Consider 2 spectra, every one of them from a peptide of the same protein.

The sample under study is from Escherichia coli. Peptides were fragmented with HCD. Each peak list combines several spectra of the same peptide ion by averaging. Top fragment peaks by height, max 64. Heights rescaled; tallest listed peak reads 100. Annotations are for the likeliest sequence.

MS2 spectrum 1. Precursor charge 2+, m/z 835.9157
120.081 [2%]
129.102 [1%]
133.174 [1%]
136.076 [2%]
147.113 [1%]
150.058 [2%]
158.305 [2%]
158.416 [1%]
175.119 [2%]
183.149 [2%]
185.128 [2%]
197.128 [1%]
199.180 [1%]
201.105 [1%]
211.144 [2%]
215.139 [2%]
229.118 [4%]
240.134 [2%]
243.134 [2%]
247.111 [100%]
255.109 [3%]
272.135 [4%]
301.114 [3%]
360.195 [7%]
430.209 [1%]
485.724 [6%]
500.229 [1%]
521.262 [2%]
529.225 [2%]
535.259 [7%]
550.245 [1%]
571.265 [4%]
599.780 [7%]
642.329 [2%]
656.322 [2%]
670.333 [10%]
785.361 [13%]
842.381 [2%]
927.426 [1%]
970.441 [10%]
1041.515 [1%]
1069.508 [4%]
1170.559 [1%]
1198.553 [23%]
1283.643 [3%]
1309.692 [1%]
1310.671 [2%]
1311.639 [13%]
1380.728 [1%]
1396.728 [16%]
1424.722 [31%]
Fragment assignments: 150.058 y1, 247.111 y2, 360.195 y3, 272.135 b2, 500.229 b4, 571.265 b5, 670.333 b6, 785.361 b7, 842.381 b8, 970.441 b9, 485.724 b9^2+, 1069.508 b10, 535.259 b10^2+, 1198.553 b11, 599.780 b11^2+, 1311.639 b12, 656.322 b12^2+, 1424.722 b13, 255.109 b2-NH3, 1041.515 a10, 1170.559 a11, 1283.643 a12, 1396.728 a13, 183.149 int. LP-CO, 211.144 int. LP, 215.139 int. EI-CO, 229.118 int. VE, 243.134 int. EI, 301.114 int. N[+0.9840]GQ
Matches:
1) DRPMAVN[+0.9840]GQVEILPM [0.99]

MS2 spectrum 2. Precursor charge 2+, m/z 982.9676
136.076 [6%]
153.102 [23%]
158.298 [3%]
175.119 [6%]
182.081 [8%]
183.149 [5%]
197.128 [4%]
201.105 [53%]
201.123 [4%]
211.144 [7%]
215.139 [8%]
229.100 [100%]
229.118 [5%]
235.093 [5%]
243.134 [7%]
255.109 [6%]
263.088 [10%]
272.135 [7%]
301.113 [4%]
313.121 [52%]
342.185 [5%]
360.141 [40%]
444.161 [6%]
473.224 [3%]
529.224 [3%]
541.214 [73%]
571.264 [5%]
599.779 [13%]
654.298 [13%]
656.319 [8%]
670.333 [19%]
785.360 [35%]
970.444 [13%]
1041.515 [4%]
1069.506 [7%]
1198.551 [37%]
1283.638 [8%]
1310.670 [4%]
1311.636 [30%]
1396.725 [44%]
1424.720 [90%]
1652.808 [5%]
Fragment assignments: 182.081 y1, 313.121 y2, 444.161 y3, 541.214 y4, 654.298 y5, 272.135 b2, 571.264 b5, 670.333 b6, 785.360 b7, 970.444 b9, 1069.506 b10, 1198.551 b11, 599.779 b11^2+, 1311.636 b12, 656.319 b12^2+, 1424.720 b13, 1652.808 b15, 255.109 b2-NH3, 1041.515 a10, 1283.638 a12, 1396.725 a13, 183.149 int. LP-CO, 201.105 int. PM-CO, 201.123 int. VE-CO, 211.144 int. LP, 215.139 int. EI-CO, 229.100 int. PM, 229.118 int. VE, 235.093 int. MM-CO, 243.134 int. EI, 263.088 int. MM, 301.113 int. N[+0.9840]GQ, 342.185 int. LPM, 360.141 int. PMM, 473.224 int. LPMM, 136.076 imm Y
Matches:
1) DRPMAVN[+0.9840]GQVEILPMMY [0.99]

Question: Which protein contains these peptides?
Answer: Dihydrolipoyllysine-residue succinyltransferase component of 2-oxoglutarate dehydrogenase complex (sucB, P0AFG6).

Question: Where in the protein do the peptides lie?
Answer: DRPMAVNGQVEILPM (353-367), DRPMAVNGQVEILPMMY (353-369).

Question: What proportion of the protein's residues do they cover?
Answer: Covered: 17 of 405 residues = 4%.